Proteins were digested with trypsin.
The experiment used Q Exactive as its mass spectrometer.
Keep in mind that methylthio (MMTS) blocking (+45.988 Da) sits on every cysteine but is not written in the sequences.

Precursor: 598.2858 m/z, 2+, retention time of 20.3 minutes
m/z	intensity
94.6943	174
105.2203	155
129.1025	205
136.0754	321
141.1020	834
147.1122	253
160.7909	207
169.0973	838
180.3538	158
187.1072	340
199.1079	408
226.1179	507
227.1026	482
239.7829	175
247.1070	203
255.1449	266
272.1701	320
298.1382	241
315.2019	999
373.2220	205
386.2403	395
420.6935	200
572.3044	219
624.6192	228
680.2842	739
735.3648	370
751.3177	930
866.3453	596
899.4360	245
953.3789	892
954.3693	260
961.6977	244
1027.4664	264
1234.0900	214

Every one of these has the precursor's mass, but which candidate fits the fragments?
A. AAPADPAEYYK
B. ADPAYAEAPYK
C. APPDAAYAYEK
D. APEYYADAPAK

Answer D: APEYYADAPAK. How many b and y ions does each candidate match? 1 for A, 1 for B, 3 for C and 8 for D.

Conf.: firm, 99%
Assignments:
* 147.1122 = y1
* 315.2019 = y3
* 386.2403 = y4
* 572.3044 = y6
* 735.3648 = y7
* 1027.4664 = y9
* 169.0973 = b2
* 298.1382 = b3
* 129.1025 = y1-H2O
* 141.1020 = a2
* 136.0754 = immonium Y
Likely also present: GSVSDAGCTTPR, 2+, precursor 598.76. Ions: y2 272.1701, y6 680.2842, y7 751.3177, y8 866.3453, y9 953.3789